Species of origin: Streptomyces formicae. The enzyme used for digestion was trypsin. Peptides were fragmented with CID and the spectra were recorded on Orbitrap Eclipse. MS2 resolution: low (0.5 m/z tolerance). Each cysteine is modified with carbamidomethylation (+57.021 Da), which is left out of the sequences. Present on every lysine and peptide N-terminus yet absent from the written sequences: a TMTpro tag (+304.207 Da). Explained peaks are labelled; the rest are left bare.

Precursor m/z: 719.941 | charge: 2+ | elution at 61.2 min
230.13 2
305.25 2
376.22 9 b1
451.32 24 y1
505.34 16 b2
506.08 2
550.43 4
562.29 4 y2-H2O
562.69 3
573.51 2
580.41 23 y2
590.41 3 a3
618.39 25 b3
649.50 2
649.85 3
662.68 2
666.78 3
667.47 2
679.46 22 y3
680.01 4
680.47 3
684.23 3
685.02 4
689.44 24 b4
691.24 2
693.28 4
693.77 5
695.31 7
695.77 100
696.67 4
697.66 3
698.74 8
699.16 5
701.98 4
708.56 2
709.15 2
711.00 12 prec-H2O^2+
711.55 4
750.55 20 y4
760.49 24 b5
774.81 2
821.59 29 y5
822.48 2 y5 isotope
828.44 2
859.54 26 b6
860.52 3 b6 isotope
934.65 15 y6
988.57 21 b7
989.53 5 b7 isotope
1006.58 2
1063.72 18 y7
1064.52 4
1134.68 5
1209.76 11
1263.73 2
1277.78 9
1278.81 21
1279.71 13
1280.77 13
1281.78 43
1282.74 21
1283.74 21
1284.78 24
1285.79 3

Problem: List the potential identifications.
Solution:
* AEIAAVEK, probability 0.99

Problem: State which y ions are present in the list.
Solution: y1, y2, y3, y4, y5, y6 and y7.

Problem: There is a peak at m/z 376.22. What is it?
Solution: The peak at m/z 376.22 is assigned to b1, which represents the first residue (A), charge 1+.